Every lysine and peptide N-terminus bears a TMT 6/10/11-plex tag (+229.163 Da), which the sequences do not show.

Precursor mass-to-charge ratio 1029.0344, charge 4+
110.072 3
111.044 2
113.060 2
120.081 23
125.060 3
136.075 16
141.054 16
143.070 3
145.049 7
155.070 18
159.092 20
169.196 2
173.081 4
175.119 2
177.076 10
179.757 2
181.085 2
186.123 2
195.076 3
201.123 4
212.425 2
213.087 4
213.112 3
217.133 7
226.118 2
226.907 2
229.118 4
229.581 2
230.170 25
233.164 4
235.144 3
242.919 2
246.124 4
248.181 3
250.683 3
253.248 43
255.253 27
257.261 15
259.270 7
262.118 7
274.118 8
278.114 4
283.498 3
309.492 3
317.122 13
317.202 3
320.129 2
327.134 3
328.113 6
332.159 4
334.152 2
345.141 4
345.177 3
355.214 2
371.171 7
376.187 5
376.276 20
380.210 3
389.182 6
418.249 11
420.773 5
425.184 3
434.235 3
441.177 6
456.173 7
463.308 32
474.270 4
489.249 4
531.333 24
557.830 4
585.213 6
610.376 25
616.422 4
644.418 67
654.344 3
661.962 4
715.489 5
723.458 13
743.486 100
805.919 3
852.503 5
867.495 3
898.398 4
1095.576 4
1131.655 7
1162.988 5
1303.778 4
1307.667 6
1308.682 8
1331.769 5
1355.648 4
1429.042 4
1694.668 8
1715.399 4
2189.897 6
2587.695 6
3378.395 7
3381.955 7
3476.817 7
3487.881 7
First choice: STIIVPFSGISWFLDLFNYYVNPDDQELFSK, strong, 90%
Formula: C191[13C]8H288N38[15N]2O54; Error: -3.5 ppm; Bond coverage: 13 of 30; Protein match: Adenylosuccinate synthetase 1 (KIW84_073435, A0A9D4ZXC8); Taxon: Pisum sativum
Labelled peaks:
120.081: imm. F
136.075: imm. Y
159.092: imm. W
201.123: int IS
213.087: int PD
229.118: int LD
230.170: cleaved tag
246.124: int SW-CO
262.118: int FN
274.118: int SW
278.114: int NY
317.202: b1
327.134: int YY
328.113: int PDD
332.159: int PFS
345.177: int SGIS
376.187: int FLD
376.276: y1
389.182: int PFSG
418.249: b2
425.184: int FNY
441.177: int NYY
456.173: int PDDQ
463.308: y2
531.333: b3
585.213: int PDDQE
610.376: y3
616.422: a4
644.418: b4
715.489: a5
723.458: y4
743.486: b5
852.503: y5
1131.655: b9
1303.778: a11
1307.667: y9
1308.682: y9 13C
1331.769: b11

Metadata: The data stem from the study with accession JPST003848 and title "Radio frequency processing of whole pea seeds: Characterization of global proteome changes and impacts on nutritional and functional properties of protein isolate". This sample is of Lathyrus oleraceus subsp. oleraceus origin. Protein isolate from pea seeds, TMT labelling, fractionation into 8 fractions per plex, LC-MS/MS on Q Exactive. Recorded for this sample: material: seed protein isolate. The proteins underwent trypsin digestion. The instrument in this experiment was Q Exactive.